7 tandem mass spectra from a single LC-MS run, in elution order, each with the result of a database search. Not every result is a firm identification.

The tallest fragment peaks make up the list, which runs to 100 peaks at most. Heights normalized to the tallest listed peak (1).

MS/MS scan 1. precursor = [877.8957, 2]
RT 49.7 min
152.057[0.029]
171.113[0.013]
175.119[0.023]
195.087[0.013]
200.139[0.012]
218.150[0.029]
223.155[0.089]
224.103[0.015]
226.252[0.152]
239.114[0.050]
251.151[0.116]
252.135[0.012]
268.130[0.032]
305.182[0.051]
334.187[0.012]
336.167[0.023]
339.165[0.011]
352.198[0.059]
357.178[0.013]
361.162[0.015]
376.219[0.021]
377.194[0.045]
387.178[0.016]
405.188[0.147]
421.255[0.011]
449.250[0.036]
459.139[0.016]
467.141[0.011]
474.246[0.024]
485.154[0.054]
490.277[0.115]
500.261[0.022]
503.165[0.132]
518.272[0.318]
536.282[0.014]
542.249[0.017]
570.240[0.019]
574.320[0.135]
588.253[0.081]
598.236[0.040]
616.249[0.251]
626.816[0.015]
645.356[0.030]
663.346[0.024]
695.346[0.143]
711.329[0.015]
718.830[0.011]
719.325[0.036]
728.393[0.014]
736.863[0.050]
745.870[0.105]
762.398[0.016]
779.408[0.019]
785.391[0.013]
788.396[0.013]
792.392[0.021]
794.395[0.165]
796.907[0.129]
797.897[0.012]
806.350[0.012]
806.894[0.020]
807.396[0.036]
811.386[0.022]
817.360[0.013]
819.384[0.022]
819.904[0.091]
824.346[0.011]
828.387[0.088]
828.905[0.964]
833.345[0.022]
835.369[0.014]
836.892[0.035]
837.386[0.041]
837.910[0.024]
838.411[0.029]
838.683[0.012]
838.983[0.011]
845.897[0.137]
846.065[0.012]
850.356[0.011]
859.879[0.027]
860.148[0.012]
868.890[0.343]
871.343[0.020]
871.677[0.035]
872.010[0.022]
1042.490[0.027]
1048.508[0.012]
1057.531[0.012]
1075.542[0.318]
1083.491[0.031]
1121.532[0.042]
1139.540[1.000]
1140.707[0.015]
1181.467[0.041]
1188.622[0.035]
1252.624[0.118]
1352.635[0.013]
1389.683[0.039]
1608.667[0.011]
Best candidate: S[+79.9663]PTHIPSYM[+15.9949]APTASAK
How sure: 0.98
Modified residues: phosphorylation on S1 and oxidation on M9 | Cleavages seen: 13 of 15 | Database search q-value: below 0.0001
Marked peaks:
200.139	y2-H2O
218.150	y2
223.155	int(HI-CO)
239.114	int(TH)
251.151	int(HI)
268.130	b3-H3PO4
305.182	y3
334.187	int(THI-H2O)
336.167	int(PTH)
352.198	int(THI)
357.178	int(PTAS)
376.219	y4
405.188	b4-H3PO4
449.250	int(PTHI)
485.154	b4-H2O
503.165	b4
518.272	b5-H3PO4
542.249	b10-H3PO4^2+
574.320	y6
588.253	a5
598.236	b5-H2O
616.249	b5
626.816	y12^2+
645.356	y7
663.346	y13-CH4SO^2+
695.346	y13^2+
728.393	y8-CH4SO
736.863	y14-H2O^2+
745.870	y14^2+
762.398	y15-CH4SO^2+
785.391	y15-H2O^2+
792.392	y8
794.395	y15^2+
828.905	p-H3PO4^2+
845.897	p-CH4SO^2+
868.890	p-H2O^2+
1042.490	y10
1075.542	y11-CH4SO
1083.491	b10-H3PO4
1121.532	y11-H2O
1139.540	y11
1181.467	b10
1188.622	y12-CH4SO
1252.624	y12
1352.635	b13-H3PO4
1389.683	y13
1608.667	b15

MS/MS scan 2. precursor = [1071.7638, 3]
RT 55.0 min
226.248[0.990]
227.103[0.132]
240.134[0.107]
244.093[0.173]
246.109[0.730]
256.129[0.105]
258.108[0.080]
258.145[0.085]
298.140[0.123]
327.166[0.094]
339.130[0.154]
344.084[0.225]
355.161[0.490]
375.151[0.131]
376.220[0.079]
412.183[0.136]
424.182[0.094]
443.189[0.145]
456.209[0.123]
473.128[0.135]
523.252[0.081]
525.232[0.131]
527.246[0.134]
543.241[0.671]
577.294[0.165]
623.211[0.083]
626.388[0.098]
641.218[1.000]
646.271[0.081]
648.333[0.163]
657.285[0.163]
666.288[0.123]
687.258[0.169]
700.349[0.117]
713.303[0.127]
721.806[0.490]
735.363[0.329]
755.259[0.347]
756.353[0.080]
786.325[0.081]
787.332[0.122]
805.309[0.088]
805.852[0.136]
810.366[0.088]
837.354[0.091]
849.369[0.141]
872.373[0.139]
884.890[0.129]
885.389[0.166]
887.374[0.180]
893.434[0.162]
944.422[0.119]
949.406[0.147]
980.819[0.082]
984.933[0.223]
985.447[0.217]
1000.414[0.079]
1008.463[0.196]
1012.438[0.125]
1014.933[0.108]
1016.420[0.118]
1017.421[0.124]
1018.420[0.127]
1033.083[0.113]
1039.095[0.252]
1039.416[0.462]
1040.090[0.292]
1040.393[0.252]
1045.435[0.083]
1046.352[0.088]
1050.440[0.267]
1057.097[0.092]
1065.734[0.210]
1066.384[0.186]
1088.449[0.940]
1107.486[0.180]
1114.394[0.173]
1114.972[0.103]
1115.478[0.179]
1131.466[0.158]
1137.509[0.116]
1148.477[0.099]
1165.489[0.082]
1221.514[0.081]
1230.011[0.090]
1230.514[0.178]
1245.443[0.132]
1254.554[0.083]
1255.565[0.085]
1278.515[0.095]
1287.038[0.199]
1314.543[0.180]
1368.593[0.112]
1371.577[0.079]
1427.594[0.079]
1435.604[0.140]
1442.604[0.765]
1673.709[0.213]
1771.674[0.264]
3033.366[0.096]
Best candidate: GGEQADEGKSEPEQPASAEAMETENPAEGST[+79.9663]
How sure: 0.95
Modified residues: phosphorylation on T31 | Cleavages seen: 19 of 30
Marked peaks:
227.103	int(EP)
244.093	b3
246.109	y3-H3PO4
256.129	int(PAS)
258.108	int(EQ)
298.140	int(PAE)
327.166	int(PASA)
344.084	y3
355.161	int(PEQ)
375.151	y4-H3PO4
412.183	int(ENPA)
443.189	b5
456.209	int(PASAE)
473.128	y4
523.252	int(PEQPA)
527.246	int(PASAEA)
543.241	y6-H3PO4
623.211	y6-H2O
641.218	y6
657.285	y7-H3PO4
687.258	b7
721.806	b14^2+
755.259	y7
786.325	y8-H3PO4
805.852	b16^2+
849.369	b17^2+
872.373	b9
884.890	b18^2+
885.389	b18^2+ 13C
887.374	y9-H3PO4
949.406	b19^2+
984.933	b20^2+
1016.420	y10-H3PO4
1017.421	y10-H3PO4 13C
1018.420	y10-H3PO4 13C2
1039.095	p-H3PO4^3+
1050.440	b21^2+
1088.449	b11
1114.394	y10
1114.972	b22^2+
1115.478	b22^2+ 13C
1165.489	b23^2+
1230.011	b24^2+
1230.514	b24^2+ 13C
1245.443	y11
1278.515	b25-NH3^2+
1287.038	b25^2+
1314.543	b13
1435.604	b28^2+
1442.604	b14
1673.709	y17-H3PO4
1771.674	y17

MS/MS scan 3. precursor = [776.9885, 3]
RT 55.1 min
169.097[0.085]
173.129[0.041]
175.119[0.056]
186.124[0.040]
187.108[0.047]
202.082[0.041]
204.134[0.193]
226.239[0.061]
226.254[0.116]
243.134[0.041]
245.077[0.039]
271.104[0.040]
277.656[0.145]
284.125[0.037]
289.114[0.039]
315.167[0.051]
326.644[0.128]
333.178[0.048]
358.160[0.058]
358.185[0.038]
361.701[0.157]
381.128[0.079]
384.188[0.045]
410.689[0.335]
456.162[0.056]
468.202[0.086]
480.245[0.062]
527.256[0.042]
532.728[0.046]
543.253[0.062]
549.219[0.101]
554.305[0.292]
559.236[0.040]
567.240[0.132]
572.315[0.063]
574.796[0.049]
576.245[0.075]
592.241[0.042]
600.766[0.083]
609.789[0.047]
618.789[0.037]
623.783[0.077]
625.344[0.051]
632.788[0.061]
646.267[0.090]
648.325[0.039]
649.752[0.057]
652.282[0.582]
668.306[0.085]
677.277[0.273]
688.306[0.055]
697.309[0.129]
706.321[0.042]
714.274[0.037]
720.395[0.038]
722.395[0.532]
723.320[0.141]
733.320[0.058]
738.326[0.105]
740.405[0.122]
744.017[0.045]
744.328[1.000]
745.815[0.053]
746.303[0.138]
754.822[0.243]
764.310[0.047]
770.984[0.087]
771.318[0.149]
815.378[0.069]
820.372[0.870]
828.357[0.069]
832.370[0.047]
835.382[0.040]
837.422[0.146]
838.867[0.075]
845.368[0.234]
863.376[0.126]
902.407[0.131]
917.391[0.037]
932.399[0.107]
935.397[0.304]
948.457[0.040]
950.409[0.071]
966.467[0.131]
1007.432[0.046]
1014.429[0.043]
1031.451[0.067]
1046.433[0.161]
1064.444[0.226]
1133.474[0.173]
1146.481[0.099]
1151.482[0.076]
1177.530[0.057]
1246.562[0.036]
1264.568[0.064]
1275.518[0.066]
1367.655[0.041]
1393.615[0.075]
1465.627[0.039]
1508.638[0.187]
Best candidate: DAQRNS[+79.9663]SSKEDESFGMFEGK
How sure: 0.45
Other contenders: DAQRNSS[+79.9663]SKEDESFGMFEGK, 0.30; DAQRNSSS[+79.9663]KEDESFGMFEGK, 0.20
The peaks do not settle the modification site.
Marked peaks for the leading candidate:
186.124	y2-H2O
187.108	y2-NH3
204.134	y2
315.167	y3-H2O
333.178	y3
480.245	y4
543.253	b10-H3PO4^2+
592.241	b10^2+
600.766	b11-H3PO4^2+
649.752	b11^2+
668.306	y6
714.274	b12^2+
744.328	p-H3PO4^3+
770.984	p-H2O^3+
771.318	p-NH3^3+
815.378	y7
828.357	b8-H3PO4
902.407	y8
1014.429	y9-NH3
1031.451	y9
1146.481	y10
1275.518	y11

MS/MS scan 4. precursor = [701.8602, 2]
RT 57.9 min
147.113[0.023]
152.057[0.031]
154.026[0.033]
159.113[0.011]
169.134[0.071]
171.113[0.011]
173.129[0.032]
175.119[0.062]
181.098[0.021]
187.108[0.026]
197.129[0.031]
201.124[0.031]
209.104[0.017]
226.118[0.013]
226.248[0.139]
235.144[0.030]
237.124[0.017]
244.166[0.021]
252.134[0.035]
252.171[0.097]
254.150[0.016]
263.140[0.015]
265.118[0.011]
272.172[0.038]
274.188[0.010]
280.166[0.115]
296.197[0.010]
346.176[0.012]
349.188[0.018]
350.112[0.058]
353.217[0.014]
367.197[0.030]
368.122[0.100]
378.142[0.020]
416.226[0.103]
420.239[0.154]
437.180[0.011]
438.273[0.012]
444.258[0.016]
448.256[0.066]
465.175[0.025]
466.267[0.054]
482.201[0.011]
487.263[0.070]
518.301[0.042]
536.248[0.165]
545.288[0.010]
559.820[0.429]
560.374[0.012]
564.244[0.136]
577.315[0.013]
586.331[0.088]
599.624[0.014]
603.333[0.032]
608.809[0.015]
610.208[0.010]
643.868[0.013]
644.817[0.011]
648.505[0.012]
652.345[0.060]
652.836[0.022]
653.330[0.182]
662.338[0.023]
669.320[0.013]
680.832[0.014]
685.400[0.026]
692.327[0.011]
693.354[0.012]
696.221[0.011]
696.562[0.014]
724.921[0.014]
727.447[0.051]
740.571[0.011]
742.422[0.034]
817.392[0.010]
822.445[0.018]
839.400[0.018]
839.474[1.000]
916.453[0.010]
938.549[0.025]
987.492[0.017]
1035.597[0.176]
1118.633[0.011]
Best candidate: VST[+79.9663]PVPGVVAPGSR
How sure: 0.99
Modified residues: phosphorylation on T3 | Cleavages seen: 10 of 13 | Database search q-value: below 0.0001
Marked peaks:
159.113	a2
169.134	int(PV-CO)
171.113	int(VA)
175.119	y1
187.108	b2
197.129	int(PV)
226.118	int(APG)
254.150	int(VPG)
350.112	b3-H2O
353.217	int(VPGV)
367.197	b4-H3PO4
368.122	b3
378.142	int(T[+79.9663]PV)
416.226	y4
420.239	y9^2+
437.180	a4
465.175	b4
466.267	b5-H3PO4
487.263	y5
518.301	y11^2+
536.248	a5
559.820	y12-H3PO4^2+
564.244	b5
586.331	y6
603.333	y13-H3PO4^2+
608.809	y12^2+
685.400	y7
742.422	y8
817.392	b8
822.445	y9-NH3
839.474	y9
916.453	b9
938.549	y10
987.492	b10
1035.597	y11
1118.633	y12-H3PO4

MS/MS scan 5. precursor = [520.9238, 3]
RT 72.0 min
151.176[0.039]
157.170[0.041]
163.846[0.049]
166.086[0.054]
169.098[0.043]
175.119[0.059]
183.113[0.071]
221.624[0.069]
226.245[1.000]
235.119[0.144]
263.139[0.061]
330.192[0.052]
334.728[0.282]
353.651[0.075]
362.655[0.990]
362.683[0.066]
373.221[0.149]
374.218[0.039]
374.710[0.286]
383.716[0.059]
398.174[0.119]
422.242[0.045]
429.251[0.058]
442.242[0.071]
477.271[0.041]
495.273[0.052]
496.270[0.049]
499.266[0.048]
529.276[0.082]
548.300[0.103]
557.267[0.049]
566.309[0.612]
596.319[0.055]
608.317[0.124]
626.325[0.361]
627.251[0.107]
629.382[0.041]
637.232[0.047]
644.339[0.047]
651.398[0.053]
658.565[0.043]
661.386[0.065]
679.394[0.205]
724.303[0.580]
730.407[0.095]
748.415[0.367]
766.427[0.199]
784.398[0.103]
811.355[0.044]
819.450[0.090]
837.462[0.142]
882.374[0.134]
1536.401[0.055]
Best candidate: HPLFAISAPSS[+79.9663]PTR
How sure: 0.95
Modified residues: phosphorylation on S11 | Cleavages seen: 9 of 13
Marked peaks:
169.098	int(AP)
175.119	y1
221.624	y4-H3PO4^2+
235.119	b2
330.192	b3-H2O
353.651	y6-H2O^2+
362.655	y6^2+
373.221	y3
374.710	b7-H2O^2+
383.716	b7^2+
398.174	y7^2+
429.251	int(PLFA)
442.242	y4-H3PO4
495.273	b4
529.276	y5-H3PO4
548.300	b5-H2O
566.309	b5
626.325	y6-H3PO4
627.251	y5
651.398	a6
661.386	b6-H2O
679.394	b6
724.303	y6
748.415	b7-H2O
766.427	b7
784.398	y8-H3PO4
819.450	b8-H2O
837.462	b8
882.374	y8

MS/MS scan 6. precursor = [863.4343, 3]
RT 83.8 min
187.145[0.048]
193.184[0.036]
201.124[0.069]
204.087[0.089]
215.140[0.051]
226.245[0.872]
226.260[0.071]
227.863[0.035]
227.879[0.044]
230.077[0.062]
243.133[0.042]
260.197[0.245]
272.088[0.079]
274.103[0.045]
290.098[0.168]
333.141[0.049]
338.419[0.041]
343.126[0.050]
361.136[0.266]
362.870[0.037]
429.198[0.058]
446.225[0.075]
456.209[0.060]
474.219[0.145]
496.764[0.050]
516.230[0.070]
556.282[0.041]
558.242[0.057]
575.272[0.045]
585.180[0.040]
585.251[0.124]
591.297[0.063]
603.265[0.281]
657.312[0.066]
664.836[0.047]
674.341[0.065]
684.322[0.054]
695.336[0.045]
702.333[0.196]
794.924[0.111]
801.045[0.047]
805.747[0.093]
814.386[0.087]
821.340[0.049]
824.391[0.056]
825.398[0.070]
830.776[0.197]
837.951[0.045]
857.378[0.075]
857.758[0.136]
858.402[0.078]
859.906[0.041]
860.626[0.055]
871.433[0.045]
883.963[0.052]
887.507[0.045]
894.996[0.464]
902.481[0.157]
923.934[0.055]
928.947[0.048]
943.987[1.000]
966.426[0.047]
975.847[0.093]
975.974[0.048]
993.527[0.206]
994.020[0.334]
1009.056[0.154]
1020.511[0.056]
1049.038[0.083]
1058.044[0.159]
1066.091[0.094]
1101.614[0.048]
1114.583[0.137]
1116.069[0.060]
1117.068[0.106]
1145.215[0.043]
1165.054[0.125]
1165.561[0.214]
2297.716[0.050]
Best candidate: SSDALEVPPRPIKES[+79.9663]PTLSEDIK
How sure: 0.90
Modified residues: phosphorylation on S15 | Cleavages seen: 8 of 22 | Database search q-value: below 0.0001
Marked peaks:
187.145	int(TL-CO)
201.124	int(LS)
215.140	int(TL)
243.133	int(LE)
260.197	y2
272.088	b3-H2O
274.103	int(SDA)
290.098	b3
333.141	a4
343.126	b4-H2O
361.136	b4
429.198	int(DALE)
446.225	a5
456.209	b5-H2O
474.219	b5
575.272	a6
585.251	b6-H2O
591.297	y5
603.265	b6
674.341	a7
684.322	b7-H2O
702.333	b7
794.924	b15-H3PO4^2+
830.776	p-H3PO4^3+
857.758	p-NH3^3+
894.996	y16-H3PO4^2+
902.481	y8
943.987	y16^2+
993.527	y17^2+
994.020	b19-H3PO4^2+
1009.056	y18-H3PO4^2+
1049.038	y18-H2O^2+
1058.044	y18^2+
1114.583	y19^2+
1116.069	b21-H3PO4^2+
1165.054	b21^2+
1165.561	b21^2+ 13C

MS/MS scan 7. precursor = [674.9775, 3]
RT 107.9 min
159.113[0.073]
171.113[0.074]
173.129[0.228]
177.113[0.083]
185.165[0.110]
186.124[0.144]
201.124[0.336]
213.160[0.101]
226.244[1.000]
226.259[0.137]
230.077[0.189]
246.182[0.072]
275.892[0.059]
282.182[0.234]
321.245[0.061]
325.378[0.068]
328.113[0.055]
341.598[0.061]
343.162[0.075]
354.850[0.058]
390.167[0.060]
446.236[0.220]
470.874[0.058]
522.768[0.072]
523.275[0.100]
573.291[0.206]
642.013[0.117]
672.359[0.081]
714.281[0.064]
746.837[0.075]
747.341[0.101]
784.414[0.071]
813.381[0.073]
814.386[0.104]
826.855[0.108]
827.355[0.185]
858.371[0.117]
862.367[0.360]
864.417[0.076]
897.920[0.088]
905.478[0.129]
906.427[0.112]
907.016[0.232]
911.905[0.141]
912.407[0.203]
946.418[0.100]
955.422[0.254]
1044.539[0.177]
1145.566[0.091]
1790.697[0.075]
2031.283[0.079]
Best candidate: ISVAC[+57.0215]FFVHTFTS[+79.9663]PSSR
How sure: 0.75
Other contenders: ISVAC[+57.0215]FFVHTFT[+79.9663]SPSSR, 0.20
The peaks do not settle the modification site.
Marked peaks for the leading candidate:
173.129	a2
201.124	b2
282.182	b3-H2O
446.236	y4
714.281	y6
746.837	y12^2+
747.341	y12^2+ 13C
813.381	y14-H3PO4^2+
826.855	y13^2+
827.355	y13^2+ 13C
862.367	y14^2+
864.417	y8-H3PO4
906.427	y16-H3PO4^2+
911.905	y15^2+
912.407	y15^2+ 13C
946.418	y16-H2O^2+
955.422	y16^2+

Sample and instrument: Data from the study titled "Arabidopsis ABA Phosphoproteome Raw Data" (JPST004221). This sample is of Arabidopsis thaliana origin. The sample: strain: Col-0; genotype: wild type; material: shoot; treatment: abscisic acid (ABA); dose: 50 µM; time: 90 min; extract: phosphopeptide enrichment (HAMMOC). Digestion enzyme: trypsin. The peptide ions were fragmented by HCD; the mass spectrometer was Q Exactive.